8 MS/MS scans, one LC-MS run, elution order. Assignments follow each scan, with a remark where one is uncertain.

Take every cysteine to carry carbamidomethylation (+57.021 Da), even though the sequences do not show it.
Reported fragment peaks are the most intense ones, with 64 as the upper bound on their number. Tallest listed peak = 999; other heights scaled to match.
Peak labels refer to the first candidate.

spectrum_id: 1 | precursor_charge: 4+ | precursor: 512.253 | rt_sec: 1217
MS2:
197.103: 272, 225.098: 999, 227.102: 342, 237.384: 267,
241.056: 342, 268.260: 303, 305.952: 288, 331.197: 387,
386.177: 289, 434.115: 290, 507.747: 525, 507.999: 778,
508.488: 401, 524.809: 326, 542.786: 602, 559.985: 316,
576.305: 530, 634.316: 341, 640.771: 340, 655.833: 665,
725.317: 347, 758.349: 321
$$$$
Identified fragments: 331.197 is y3 | 576.305 is y10²⁺ | 386.177 is b3 | 758.349 is b7 | 507.747 is precursor-H2O⁴⁺ | 507.999 is precursor-NH3⁴⁺
Suggested sequence: RNDTVGDHPAQMQHKPSK (uncertain)

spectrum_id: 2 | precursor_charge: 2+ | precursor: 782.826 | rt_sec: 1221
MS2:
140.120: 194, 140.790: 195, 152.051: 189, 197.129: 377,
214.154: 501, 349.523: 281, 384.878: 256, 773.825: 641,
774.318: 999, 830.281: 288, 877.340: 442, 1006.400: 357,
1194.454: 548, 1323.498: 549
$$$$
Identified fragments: 877.340 is y7 | 1006.400 is y8 | 1194.454 is y10 | 1323.498 is y11 | 214.154 is a2 | 773.825 is precursor-H2O²⁺ | 774.318 is precursor-NH3²⁺
Suggested sequence: QIESTETSCHGCR (probable)

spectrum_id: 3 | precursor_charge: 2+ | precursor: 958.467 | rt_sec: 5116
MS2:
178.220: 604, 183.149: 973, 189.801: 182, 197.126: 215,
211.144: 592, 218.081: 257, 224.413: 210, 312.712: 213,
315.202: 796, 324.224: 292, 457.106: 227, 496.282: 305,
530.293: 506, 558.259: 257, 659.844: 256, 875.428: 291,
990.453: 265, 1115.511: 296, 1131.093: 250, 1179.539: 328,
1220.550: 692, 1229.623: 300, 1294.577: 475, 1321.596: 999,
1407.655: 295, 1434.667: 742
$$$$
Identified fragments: 315.202 is y3 | 530.293 is y5 | 875.428 is y8 | 990.453 is y9 | 1220.550 is y11 | 1321.596 is y12 | 1434.667 is y13
Suggested sequence: GDVPILTTEDDMVSQPAK (probable)

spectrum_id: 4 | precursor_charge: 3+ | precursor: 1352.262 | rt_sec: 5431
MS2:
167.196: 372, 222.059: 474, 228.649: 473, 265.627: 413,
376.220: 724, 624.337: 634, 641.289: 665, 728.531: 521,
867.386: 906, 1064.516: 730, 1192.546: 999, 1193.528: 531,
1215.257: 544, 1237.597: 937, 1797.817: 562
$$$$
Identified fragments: 376.220 is y3 | 624.337 is y5 | 1237.597 is y10 | 1797.817 is y15 | 641.289 is b5 | 867.386 is b7 | 1192.546 is b10
Suggested sequence: EREPEPEPVEANSEESDSVFSENTEDLQEQFTTQK (uncertain)

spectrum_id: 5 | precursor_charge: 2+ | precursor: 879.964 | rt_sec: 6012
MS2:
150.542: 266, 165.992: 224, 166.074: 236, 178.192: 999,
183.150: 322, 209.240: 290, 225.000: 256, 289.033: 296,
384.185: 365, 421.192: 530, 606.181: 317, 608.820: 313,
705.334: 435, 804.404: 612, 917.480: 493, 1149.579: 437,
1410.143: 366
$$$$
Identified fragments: 421.192 is y4 | 705.334 is y7 | 804.404 is y8 | 917.480 is y9 | 1149.579 is y11 | 183.150 is a2 | 384.185 is internal PTGQ
Suggested sequence: IPTGQLTMIVGQVGCGK (probable)

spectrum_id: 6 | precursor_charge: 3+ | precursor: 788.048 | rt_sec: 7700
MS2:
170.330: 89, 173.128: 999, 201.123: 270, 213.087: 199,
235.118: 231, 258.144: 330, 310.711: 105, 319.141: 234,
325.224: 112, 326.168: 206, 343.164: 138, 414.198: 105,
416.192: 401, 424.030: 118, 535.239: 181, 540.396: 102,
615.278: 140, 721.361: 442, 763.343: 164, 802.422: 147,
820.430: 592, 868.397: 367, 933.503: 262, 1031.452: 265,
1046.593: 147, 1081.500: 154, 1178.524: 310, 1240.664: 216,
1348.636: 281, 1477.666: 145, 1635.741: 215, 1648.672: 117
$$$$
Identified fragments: 319.141 is y2 | 416.192 is y3 | 868.397 is y7 | 1031.452 is y8 | 1178.524 is y9 | 1348.636 is y11 | 1477.666 is y12 | 1635.741 is y14 | 1081.500 is y20²⁺ | 201.123 is b2 | 258.144 is b3 | 535.239 is y4-H2O | 763.343 is y6-H2O | 173.128 is a2 | 235.118 is internal HP
Suggested sequence: TVGLGDAISAEGLFYSEVHPHY (probable)

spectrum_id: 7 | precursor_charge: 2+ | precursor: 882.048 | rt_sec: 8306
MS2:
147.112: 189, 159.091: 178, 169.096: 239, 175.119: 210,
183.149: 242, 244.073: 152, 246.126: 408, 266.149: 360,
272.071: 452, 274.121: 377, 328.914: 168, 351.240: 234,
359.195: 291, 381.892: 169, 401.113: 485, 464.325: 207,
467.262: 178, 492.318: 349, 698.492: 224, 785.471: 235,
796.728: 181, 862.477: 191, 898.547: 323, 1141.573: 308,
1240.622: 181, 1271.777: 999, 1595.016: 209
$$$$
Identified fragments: 147.112 is y1 | 1271.777 is y11 | 169.096 is b2 | 266.149 is b3 | 492.318 is b5
Suggested sequence: APPILPPHLLQVILNK (probable)

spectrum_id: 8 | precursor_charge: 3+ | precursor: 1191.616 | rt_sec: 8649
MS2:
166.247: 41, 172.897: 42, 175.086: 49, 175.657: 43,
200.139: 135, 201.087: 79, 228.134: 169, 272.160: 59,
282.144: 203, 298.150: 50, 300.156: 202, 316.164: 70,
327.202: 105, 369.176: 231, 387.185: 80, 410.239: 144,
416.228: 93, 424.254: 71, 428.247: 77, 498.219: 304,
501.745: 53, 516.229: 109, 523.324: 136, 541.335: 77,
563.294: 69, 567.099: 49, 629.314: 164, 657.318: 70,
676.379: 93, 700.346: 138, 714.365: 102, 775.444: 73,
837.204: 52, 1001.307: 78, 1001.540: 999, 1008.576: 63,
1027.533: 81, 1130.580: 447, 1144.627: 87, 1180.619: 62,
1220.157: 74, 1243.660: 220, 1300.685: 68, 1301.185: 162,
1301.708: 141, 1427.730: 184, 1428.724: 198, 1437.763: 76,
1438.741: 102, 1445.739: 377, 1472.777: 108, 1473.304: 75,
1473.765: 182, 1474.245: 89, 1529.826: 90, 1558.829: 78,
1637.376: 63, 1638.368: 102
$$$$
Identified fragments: 1300.685 is y23²⁺ | 1472.777 is y26²⁺ | 1637.376 is y29²⁺ | 201.087 is b2 | 300.156 is b3 | 387.185 is b4 | 516.229 is b5 | 629.314 is b6 | 700.346 is b7 | 541.335 is y5-NH3 | 1428.724 is y25-NH3²⁺ | 282.144 is b3-H2O | 369.176 is b4-H2O | 498.219 is b5-H2O | 272.160 is a3 | 1301.185 is y23²⁺ isotope
Suggested sequence: (ac)-ASVSELACIYSALILHDDEVTVTEDKINALIK (uncertain)

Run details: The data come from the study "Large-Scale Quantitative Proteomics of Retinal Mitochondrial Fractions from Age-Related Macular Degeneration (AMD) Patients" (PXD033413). Sample source (organism): Homo sapiens. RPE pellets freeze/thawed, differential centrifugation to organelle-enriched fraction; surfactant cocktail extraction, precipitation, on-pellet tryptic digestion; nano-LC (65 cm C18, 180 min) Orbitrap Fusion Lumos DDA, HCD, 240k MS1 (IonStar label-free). Conditions of this sample: material: retinal pigment epithelium, organelle-enriched fraction; clinical group: no AMD (Minnesota Grading System stage 1). Enzyme: trypsin. Measurements were performed with Orbitrap Fusion Lumos as the instrument.